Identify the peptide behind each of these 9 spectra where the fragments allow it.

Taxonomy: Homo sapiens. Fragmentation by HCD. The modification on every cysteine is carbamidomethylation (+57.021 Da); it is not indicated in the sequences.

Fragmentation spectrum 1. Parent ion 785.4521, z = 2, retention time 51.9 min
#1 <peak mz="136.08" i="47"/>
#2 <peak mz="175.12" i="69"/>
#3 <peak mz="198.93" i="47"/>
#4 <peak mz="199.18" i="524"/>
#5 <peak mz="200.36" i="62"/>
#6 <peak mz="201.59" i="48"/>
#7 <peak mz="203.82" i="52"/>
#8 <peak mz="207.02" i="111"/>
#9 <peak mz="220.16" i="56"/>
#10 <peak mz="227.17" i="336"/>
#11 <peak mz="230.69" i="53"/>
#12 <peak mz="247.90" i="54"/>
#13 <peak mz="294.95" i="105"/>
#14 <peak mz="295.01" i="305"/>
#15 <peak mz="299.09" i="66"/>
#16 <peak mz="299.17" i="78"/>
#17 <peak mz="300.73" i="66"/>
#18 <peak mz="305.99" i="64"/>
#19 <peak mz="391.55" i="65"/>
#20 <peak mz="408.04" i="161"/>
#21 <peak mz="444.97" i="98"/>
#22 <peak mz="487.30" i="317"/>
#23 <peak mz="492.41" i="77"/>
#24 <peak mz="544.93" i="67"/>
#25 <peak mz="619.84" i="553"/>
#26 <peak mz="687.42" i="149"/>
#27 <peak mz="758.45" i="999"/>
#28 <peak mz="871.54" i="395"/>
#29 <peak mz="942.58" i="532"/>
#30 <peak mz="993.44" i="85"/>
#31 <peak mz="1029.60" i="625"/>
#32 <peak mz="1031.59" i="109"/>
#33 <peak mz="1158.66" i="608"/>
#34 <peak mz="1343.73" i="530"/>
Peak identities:
y8 758.45
y11 1029.60
y12 1158.66
y10 942.58
y14 1343.73
a2 199.18
y9 871.54
b2 227.17
y5 487.30
y7 687.42
internal-IGQ 299.17
y1 175.12
Hits: {"IIGQESAIATVGAAIR": "99%"}
Mass error: +0.7 ppm; Neutral mass: 1568.890 Da

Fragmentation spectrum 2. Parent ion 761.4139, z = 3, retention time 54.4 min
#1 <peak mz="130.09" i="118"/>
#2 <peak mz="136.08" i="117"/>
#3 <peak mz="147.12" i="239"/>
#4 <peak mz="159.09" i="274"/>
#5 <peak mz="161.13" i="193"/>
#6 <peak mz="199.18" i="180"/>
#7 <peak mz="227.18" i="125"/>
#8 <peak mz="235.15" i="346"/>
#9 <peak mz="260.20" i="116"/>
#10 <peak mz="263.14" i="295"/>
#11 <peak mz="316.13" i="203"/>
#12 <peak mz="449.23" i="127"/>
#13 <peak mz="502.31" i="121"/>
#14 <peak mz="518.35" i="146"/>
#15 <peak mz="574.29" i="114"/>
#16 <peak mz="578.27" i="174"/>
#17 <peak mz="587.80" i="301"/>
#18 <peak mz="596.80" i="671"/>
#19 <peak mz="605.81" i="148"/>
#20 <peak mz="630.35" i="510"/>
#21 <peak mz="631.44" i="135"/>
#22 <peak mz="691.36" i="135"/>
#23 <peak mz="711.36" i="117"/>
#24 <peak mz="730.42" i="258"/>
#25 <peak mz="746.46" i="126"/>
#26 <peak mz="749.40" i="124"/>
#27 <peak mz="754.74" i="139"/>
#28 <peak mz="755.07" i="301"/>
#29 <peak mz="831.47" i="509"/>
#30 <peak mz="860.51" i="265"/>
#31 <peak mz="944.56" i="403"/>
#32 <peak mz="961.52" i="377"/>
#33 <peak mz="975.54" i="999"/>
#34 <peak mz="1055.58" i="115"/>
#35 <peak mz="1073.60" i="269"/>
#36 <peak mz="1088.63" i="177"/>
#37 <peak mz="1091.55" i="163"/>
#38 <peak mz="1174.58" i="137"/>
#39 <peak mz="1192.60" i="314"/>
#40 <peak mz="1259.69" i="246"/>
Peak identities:
y10++ 630.35
y7 831.47
y8 944.56
W immonium 159.09
y9 1073.60
b6 860.51
y6 730.42
y10 1259.69
y1 147.12
internal-VYWE 578.27
internal-VYW 449.23
y4 502.31
y1-NH3 130.09
Y immonium 136.08
y2 260.20
y9-H2O 1055.58
Hits: {"(+42.01)-RRMFKVYWELTDLNQIK": "99%"}
Mass error: +6.9 ppm; Neutral mass: 2281.220 Da

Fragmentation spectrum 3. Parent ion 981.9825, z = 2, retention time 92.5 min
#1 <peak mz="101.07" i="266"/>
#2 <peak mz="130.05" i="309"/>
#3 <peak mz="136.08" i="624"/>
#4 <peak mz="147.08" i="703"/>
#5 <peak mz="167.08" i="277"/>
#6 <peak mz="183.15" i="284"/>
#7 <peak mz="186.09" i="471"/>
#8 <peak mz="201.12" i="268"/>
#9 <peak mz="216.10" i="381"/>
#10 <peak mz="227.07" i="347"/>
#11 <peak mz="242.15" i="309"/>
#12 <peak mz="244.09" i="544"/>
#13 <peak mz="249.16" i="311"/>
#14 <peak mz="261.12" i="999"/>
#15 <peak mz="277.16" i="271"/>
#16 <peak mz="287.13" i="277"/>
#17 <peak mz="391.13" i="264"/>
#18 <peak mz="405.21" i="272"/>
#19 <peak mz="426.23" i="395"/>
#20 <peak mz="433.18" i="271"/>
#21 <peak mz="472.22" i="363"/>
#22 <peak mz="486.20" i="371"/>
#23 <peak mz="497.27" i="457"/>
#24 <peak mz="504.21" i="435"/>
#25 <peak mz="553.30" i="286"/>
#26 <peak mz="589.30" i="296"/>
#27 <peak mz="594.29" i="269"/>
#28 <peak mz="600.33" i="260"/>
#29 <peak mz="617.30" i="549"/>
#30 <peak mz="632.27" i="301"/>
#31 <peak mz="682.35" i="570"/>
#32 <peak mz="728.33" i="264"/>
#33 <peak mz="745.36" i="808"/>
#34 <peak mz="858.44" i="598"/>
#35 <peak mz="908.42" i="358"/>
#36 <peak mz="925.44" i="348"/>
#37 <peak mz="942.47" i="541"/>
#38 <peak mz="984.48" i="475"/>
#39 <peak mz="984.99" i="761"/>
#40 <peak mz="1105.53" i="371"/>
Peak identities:
y2 261.12
b7 745.36
y1 147.08
Y immonium 136.08
b8 858.44
b6 617.30
y2-NH3 244.09
y9 942.47
internal-AN 186.09
internal-PISQA 497.27
b5 504.21
internal-PISQ 426.23
internal-SQ 216.10
b5-H2O 486.20
y10 1105.53
y9-NH3 925.44
internal-IY-CO 249.16
y1-NH3 130.05
internal-LQ 242.15
a6 589.30
b6-CH4SO 553.30
internal-SQA 287.13
internal-QIY 405.21
internal-IY 277.16
b4 433.18
internal-IS 201.12
Q immonium 101.07
b7-NH3 728.33
internal-GM(+15.99)DA 391.13
Hits: {"IGM(+15.99)DALQIYPISQANANQ": "90%"}
Mass error: -0.6 ppm; Neutral mass: 1961.950 Da

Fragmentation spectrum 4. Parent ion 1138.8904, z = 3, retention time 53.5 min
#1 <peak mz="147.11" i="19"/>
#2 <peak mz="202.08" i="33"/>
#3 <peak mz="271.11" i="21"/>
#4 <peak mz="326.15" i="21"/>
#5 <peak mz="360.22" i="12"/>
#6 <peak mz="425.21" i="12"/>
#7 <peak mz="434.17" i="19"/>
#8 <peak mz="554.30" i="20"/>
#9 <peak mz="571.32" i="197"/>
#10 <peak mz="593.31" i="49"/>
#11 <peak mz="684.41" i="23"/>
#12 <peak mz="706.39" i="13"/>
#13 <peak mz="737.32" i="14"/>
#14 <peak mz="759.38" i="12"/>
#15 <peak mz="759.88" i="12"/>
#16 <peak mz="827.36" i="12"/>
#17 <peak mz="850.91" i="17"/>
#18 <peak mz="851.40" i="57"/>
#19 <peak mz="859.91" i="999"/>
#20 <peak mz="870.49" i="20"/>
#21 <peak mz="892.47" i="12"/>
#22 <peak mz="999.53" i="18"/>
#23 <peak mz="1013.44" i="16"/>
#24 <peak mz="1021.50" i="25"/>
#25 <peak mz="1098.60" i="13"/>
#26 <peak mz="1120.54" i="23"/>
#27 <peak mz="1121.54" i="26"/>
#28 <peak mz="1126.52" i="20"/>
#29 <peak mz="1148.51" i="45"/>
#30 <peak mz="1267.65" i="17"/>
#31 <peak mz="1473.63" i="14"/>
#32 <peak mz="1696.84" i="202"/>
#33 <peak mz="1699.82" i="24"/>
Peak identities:
y14 1696.84
y5 571.32
internal-NS 202.08
y6 684.41
internal-PNN 326.15
y5-NH3 554.30
y7 870.49
y1 147.11
y8 999.53
y9 1098.60
internal-PNNV 425.21
y3 360.22
Hits: {"SMKEVDEQMLAIQSKNSSYFVEWIPNNVK": "90%"}
Mass error: -4.2 ppm; Neutral mass: 3413.649 Da

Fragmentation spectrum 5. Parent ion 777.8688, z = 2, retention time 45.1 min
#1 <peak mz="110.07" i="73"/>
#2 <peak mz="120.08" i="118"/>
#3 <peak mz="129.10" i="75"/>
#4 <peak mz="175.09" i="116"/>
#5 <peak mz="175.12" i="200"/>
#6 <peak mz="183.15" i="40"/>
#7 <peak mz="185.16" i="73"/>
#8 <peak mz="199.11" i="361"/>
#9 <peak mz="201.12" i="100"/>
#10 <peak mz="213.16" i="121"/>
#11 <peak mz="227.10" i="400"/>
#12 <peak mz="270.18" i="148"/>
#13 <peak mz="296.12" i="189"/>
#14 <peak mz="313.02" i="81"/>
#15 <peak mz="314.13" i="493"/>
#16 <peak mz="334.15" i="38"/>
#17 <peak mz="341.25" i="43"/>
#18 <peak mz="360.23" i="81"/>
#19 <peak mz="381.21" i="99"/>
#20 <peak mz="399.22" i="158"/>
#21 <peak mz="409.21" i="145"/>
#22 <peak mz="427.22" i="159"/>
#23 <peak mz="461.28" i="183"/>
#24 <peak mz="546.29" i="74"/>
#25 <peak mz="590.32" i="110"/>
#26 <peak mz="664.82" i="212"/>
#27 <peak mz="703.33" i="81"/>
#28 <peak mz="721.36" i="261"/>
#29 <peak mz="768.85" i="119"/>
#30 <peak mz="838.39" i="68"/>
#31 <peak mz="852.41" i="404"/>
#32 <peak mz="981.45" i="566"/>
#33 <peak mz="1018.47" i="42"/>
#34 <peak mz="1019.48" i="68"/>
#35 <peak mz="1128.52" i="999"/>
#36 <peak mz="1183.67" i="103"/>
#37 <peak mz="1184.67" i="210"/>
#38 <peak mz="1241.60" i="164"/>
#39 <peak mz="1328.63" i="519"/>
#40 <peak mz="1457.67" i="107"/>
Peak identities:
y9 1128.52
y8 981.45
y11 1328.63
b3 314.13
y7 852.41
b2 227.10
a2 199.11
y6 721.36
y11++ 664.82
y1 175.12
b3-H2O 296.12
y4 461.28
y10 1241.60
b4 427.22
a4 399.22
b4-H2O 409.21
F immonium 120.08
y5 590.32
y12 1457.67
internal-SI 201.12
b6 703.33
y3 360.23
Hits: {"PESIFEMMETGKR": "99%"}
Mass error: +0.8 ppm; Neutral mass: 1553.723 Da

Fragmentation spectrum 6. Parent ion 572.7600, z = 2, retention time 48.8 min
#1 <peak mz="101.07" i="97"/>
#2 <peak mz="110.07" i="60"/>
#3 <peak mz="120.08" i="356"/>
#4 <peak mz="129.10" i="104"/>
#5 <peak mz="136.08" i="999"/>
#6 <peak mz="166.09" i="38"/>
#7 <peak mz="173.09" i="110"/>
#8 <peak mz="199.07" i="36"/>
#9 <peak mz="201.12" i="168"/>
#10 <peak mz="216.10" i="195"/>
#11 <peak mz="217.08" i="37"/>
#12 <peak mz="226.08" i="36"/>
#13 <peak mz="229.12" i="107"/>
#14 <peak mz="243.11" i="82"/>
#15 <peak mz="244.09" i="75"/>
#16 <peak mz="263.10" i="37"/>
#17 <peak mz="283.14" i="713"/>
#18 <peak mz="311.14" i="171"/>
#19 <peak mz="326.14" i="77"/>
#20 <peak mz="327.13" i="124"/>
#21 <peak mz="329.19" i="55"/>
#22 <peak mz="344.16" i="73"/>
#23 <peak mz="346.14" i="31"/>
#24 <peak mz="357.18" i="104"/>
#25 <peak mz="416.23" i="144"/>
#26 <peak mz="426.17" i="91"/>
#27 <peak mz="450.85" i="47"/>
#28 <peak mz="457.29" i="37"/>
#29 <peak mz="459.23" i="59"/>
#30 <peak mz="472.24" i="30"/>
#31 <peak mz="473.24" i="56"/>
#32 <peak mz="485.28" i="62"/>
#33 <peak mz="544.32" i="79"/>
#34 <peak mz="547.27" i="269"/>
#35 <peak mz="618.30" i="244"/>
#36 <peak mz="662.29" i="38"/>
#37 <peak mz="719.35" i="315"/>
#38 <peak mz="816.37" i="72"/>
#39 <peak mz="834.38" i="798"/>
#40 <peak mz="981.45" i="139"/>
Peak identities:
Y immonium 136.08
y8 834.38
a2 283.14
F immonium 120.08
y7 719.35
y5 547.27
y6 618.30
b2 311.14
y4 416.23
y9 981.45
y2 173.09
b3 426.17
y8-H2O 816.37
y3 329.19
internal-DT 217.08
internal-FD 263.10
internal-DT-H2O 199.07
internal-MSRP 472.24
Hits: {"YFDTAMSRPG": "99%"}
Mass error: +3.1 ppm; Neutral mass: 1143.505 Da

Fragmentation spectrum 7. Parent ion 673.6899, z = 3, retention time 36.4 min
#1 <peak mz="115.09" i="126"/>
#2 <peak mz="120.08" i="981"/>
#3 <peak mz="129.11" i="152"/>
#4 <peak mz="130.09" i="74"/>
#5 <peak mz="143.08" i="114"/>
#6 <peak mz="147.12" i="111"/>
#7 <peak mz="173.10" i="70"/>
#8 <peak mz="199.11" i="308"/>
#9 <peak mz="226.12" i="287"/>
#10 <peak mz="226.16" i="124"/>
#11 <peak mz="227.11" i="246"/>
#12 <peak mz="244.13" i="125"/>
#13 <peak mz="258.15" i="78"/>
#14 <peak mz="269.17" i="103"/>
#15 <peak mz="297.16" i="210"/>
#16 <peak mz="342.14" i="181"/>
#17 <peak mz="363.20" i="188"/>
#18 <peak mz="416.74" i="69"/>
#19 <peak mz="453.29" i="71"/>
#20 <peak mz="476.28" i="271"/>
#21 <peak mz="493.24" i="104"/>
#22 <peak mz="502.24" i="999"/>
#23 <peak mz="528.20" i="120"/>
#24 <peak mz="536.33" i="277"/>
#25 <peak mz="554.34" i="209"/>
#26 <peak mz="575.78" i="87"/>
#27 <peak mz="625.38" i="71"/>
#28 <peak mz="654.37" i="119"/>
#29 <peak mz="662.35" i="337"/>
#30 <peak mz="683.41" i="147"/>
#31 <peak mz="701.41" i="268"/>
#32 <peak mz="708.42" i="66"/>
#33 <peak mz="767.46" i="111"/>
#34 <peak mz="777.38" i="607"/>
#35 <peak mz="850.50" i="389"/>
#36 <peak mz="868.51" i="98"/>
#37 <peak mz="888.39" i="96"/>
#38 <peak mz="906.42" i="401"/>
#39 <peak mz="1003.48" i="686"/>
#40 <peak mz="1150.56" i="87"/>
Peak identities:
F immonium 120.08
y1 147.12
y9-H2O++ 493.24
y8-H2O 888.39
Hits: {"(+42.01)-ITKRNLTFPEDGELSEK": "60%"}
Neutral mass: 2018.048 Da

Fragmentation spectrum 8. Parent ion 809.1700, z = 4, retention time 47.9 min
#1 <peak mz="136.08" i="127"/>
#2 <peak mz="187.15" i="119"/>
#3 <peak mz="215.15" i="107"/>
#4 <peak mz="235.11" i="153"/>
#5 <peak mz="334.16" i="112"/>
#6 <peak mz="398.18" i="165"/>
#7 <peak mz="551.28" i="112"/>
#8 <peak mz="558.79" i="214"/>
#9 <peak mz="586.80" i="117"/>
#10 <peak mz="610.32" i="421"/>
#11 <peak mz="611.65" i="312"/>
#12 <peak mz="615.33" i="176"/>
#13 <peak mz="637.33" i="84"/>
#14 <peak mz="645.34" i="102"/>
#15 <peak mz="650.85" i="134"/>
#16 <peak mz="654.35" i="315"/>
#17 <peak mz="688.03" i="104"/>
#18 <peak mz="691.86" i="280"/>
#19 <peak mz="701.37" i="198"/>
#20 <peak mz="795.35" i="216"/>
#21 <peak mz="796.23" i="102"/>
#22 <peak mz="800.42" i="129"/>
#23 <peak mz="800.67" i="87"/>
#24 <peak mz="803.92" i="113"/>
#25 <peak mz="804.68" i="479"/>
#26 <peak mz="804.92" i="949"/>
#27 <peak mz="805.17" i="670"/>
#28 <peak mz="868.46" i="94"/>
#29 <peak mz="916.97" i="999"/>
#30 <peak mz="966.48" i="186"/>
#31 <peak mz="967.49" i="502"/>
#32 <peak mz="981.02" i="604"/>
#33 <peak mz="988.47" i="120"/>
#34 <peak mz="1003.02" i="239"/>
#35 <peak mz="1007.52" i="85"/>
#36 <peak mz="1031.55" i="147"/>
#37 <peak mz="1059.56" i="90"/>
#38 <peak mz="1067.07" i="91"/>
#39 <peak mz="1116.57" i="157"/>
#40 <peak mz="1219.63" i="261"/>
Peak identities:
y15++ 916.97
precursor-NH3++++ 804.92
precursor-NH3++++ isotope 805.17
y16++ 967.49
precursor-H2O++++ 804.68
y15+++ 611.65
y17++ 1003.02
b10++ 558.79
b13++ 701.37
b11++ 615.33
b10 1116.57
b12++ 650.85
y13++ 803.92
y16+++ 645.34
y18++ 1059.56
Hits: {"KTLTNQTEAELATPEGIYERPVDYLPER": "60%"}
Neutral mass: 3232.651 Da

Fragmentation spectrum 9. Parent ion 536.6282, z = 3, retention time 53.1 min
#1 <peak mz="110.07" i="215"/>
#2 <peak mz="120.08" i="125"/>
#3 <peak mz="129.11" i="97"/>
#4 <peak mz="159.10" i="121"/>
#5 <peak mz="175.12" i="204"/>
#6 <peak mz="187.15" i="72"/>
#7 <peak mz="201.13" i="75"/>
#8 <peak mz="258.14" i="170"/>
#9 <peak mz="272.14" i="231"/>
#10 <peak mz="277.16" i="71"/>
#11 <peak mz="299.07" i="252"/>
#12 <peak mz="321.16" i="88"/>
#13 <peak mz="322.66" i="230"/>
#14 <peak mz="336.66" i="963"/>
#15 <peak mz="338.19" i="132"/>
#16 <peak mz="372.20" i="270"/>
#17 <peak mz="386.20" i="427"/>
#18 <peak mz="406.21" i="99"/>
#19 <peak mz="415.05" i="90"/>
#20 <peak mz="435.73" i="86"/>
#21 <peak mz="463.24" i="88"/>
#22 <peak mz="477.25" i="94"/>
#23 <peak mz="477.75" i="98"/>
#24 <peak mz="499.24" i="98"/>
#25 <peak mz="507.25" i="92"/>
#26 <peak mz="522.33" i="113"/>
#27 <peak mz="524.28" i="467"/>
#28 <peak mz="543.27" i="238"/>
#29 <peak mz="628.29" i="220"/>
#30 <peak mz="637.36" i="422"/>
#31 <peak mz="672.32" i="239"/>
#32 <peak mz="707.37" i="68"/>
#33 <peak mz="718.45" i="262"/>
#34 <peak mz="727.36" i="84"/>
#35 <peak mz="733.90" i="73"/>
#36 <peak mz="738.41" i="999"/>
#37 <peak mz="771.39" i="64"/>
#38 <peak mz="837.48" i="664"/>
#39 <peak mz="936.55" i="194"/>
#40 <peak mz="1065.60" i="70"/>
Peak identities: none
Hits: {"(+43.01)-M(+15.99)ALTPVVVTLWYR": "60%", "SALRSPGQPPSAGRAR": "10%"}
The fragments do not clearly separate these candidates.
Neutral mass: 1606.863 Da